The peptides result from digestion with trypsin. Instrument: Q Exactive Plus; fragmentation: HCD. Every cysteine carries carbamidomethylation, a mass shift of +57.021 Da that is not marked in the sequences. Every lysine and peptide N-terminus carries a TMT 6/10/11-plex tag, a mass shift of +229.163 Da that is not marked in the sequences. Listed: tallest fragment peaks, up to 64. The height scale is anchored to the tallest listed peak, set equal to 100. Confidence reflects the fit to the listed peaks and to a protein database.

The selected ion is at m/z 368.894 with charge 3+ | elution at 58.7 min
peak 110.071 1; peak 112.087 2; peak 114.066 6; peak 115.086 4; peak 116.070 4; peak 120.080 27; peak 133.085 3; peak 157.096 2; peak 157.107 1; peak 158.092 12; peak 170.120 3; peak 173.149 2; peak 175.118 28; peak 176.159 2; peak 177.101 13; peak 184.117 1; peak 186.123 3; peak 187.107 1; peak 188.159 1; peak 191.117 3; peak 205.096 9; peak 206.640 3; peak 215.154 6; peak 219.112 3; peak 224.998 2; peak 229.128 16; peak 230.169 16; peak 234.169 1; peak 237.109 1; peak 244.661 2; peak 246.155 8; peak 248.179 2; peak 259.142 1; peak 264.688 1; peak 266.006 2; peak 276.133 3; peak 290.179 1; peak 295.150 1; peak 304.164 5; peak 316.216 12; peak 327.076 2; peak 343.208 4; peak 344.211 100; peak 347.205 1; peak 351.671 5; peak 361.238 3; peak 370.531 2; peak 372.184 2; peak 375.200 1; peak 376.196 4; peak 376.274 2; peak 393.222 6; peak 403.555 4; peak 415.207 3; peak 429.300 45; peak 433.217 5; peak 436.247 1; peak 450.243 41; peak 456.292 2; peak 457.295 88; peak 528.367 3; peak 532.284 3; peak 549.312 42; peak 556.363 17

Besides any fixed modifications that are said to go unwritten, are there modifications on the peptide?
No, nothing to report.

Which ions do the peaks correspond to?
112.087 imm. R-NH3
120.080 imm. F
157.096 int VG
157.107 y1-H2O
158.092 y1-NH3
175.118 y1
177.101 int GF-CO
191.117 int FA-CO
205.096 int GF
219.112 int FA
229.128 y2-NH3
230.169 intact tag
246.155 y2
276.133 int GFA
304.164 int VGF
316.216 a1
344.211 b1
375.200 int VGFA
376.196 y3-NH3
393.222 y3
429.300 a2
433.217 y4-NH3
450.243 y4
457.295 b2
528.367 a3
532.284 y5-NH3
549.312 y5
556.363 b3

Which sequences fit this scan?
- NIVVGFAR (prob. 99%)

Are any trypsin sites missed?
None present.